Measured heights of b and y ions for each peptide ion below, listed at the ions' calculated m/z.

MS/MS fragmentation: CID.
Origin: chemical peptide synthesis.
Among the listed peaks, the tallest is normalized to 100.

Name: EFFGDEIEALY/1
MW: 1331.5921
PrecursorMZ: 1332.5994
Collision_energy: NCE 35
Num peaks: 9
596.24 2 b5
725.28 3 b6
737.37 2 y6
838.36 9 b7
909.42 7 y8
967.40 9 b8
1038.44 38 b9
1056.49 2 y9
1151.53 100 b10

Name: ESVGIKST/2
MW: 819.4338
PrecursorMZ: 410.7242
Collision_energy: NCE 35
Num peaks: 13
120.07 3 y1
207.10 2 y2
217.08 4 b2
302.69 5 y6(2+)
316.15 2 b3
335.19 100 y3
351.20 4 b7(2+)
448.28 3 y4
486.26 4 b5
505.30 16 y5
604.37 6 y6
614.35 2 b6
701.38 4 b7

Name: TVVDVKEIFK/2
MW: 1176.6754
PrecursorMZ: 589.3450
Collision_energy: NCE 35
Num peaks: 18
201.12 15 b2
294.18 4 y2
300.19 3 b3
382.24 14 y6(2+)
407.27 6 y3
415.22 8 b4
439.75 6 y7(2+)
489.29 100 y8(2+)
514.29 3 b5
536.31 10 y4
538.82 6 y9(2+)
664.40 15 y5
763.47 14 y6
771.42 5 b7
878.50 33 y7
884.51 7 b8
977.57 49 y8
1031.58 7 b9

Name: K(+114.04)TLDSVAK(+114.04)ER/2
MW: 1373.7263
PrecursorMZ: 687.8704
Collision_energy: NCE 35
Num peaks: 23
304.16 29 y2
330.17 17 b5(2+)
344.19 22 b2
358.71 2 y5(2+)
379.71 2 b6(2+)
457.28 35 b3
459.74 1 y7(2+)
516.28 5 y8(2+)
536.29 3 b8(2+)
546.30 44 y3
566.80 70 y9(2+)
572.30 46 b4
617.34 87 y4
659.34 91 b5
716.40 33 y5
758.40 30 b6
803.44 75 y6
829.44 21 b7
918.46 81 y7
1031.55 100 y8
1071.58 31 b8
1132.60 19 y9
1200.62 18 b9

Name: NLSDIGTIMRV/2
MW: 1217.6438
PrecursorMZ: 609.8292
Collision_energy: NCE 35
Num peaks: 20
228.13 33 b2
274.19 16 y2
315.17 6 b3
395.24 14 y7(2+)
405.23 32 y3
430.19 22 b4
496.27 10 y9(2+)
518.31 25 y4
543.28 62 b5
551.29 94 b10(2+)
552.81 9 y10(2+)
600.30 73 b6
619.36 17 y5
676.38 100 y6
701.35 11 b7
789.47 22 y7
814.43 14 b8
904.49 27 y8
945.47 10 b9
991.52 99 y9

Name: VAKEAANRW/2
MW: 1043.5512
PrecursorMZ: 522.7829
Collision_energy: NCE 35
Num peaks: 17
171.11 2 b2
205.10 1 y1
299.21 9 b3
361.20 3 y2
420.74 27 b8(2+)
428.25 34 b4
437.73 100 y7(2+)
473.25 34 y8(2+)
475.24 11 y3
499.29 13 b5
546.28 26 y4
570.32 4 b6
617.32 51 y5
684.37 1 b7
746.36 61 y6
874.45 7 y7
945.49 2 y8